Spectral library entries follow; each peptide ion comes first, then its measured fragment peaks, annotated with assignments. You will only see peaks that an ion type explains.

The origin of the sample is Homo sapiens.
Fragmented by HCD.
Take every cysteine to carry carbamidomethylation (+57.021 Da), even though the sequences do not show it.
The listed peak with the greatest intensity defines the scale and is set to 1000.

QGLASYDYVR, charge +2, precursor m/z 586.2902
    (101.071 198) = a1+
    (131.081 33) = internal AS-CO
    (136.076 225) = immonium Y
    (141.065 46) = internal AS-H2O
    (143.117 85) = internal GL-CO
    (158.092 188) = a2+
    (159.076 115) = internal AS
    (168.076 607) = b2-H2O+
    (169.060 132) = b2-NH3+
    (171.112 47) = internal GL
    (175.119 590) = y1+
    (186.087 414) = b2+
    (223.107 32) = internal SY-CO
    (251.102 51) = internal SY
    (257.161 136) = y2-NH3+
    (274.187 101) = y2+
    (279.097 86) = internal YD
    (281.161 174) = b3-H2O+
    (282.143 456) = b3-NH3+
    (299.170 351) = b3+
    (352.197 120) = b4-H2O+
    (353.180 96) = b4-NH3+
    (437.250 550) = y3+
    (440.211 36) = b5-NH3+
    (552.276 332) = y4+
    (577.283 399) = parent-H2O++
    (715.337 399) = y5+
    (717.324 121) = b7-H2O+
    (802.371 1000) = y6+
    (873.407 743) = y7+
    (986.484 247) = y8+
    (1043.510 200) = y9+
Estimated probability: 0.99

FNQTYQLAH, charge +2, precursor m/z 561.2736
    (101.071 144) = immonium Q
    (110.072 286) = immonium H
    (120.081 1000) = immonium F
    (136.076 146) = immonium Y
    (156.077 556) = y1+
    (185.128 104) = internal LA
    (209.103 52) = y2-H2O+
    (212.103 24) = internal QT-H2O
    (227.114 200) = y2+
    (230.114 55) = internal QT
    (243.109 51) = internal NQ
    (245.093 139) = b2-NH3+
    (262.119 169) = b2+
    (292.128 108) = internal YQ
    (340.198 131) = y3+
    (373.151 22) = b3-NH3+
    (393.177 71) = internal QTY
    (405.213 32) = internal YQL
    (421.711 29) = y7-H2O++
    (450.245 24) = y4-H2O+
    (451.232 102) = y4-NH3+
    (468.253 23) = y4+
    (631.319 118) = y5+
    (843.402 30) = y7-NH3+
Estimated probability: 0.99

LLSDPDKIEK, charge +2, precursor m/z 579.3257
    (129.102 186) = y1-H2O+
    (130.086 107) = y1-NH3+
    (147.113 151) = y1+
    (173.128 22) = internal LS-CO
    (199.180 1000) = a2+
    (201.123 26) = internal LS
    (213.087 26) = internal DP
    (227.175 337) = b2+
    (258.145 56) = y2-H2O+
    (276.155 71) = y2+
    (314.207 28) = b3+
    (341.181 149) = internal PDK
    (356.206 23) = y6-H2O++
    (365.209 150) = y6++
    (389.240 58) = y3+
    (411.223 23) = b4-H2O+
    (429.235 67) = b4+
    (454.265 137) = internal PDKI
    (466.239 139) = y8++
    (517.333 151) = y4+
    (522.782 239) = y9++
    (570.319 77) = parent-H2O++
    (583.303 107) = internal PDKIE
    (711.402 29) = y6-H2O+
    (729.413 956) = y6+
    (844.442 153) = y7+
    (882.495 58) = b8+
    (913.451 33) = y8-H2O+
    (931.470 944) = y8+
    (1011.531 63) = b9+
    (1044.555 84) = y9+
Estimated probability: 0.99

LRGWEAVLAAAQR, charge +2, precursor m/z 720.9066
    (101.071 766) = immonium Q
    (102.055 157) = immonium E
    (158.092 188) = y1-NH3+
    (159.091 170) = immonium W
    (175.118 1000) = y1+
    (253.165 735) = b2-NH3+
    (270.192 415) = b2+
    (286.150 271) = y2-NH3+
    (303.177 169) = y2+
    (310.185 178) = b3-NH3+
    (357.185 89) = b6++
    (387.163 279) = internal WEA
    (428.223 215) = y4-NH3+
    (498.782 92) = b9++
    (516.288 260) = y5+
    (642.333 186) = b5+
    (655.847 173) = y12-NH3++
    (712.389 345) = parent-NH3++
    (713.368 85) = b6+
    (728.441 233) = y7+
    (799.473 452) = y8+
    (812.445 273) = b7+
    (925.512 165) = b8+
    (928.520 257) = y9+
    (1067.589 88) = b10+
    (1138.632 187) = b11+
    (1171.623 749) = y11+
    (1238.692 157) = a12+
    (1266.684 152) = b12+
Estimated probability: 0.99

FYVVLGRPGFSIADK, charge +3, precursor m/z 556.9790
    (120.081 1000) = immonium F
    (129.103 494) = y1-H2O+
    (130.087 97) = y1-NH3+
    (136.076 703) = immonium Y
    (143.118 294) = internal LG-CO
    (147.113 225) = y1+
    (157.134 39) = internal IA-CO
    (171.114 126) = internal LG
    (171.150 149) = internal VV-CO
    (173.129 83) = internal SI-CO
    (185.129 40) = internal IA
    (185.165 91) = internal VL-CO
    (199.145 123) = internal VV
    (201.124 73) = internal SI
    (213.160 66) = internal VL
    (235.145 55) = internal YV-CO
    (262.141 195) = y2+
    (263.140 69) = internal YV
    (283.145 969) = a2+
    (311.140 464) = b2+
    (333.178 136) = y3+
    (410.208 116) = b3+
    (524.285 186) = y10++
    (533.294 36) = y5+
    (580.826 369) = y11++
    (630.361 531) = y12++
    (679.895 731) = y13++
    (761.429 108) = y14++
    (834.437 68) = y8+
    (1047.555 47) = y10+
    (1160.640 52) = y11+
Estimated probability: 0.99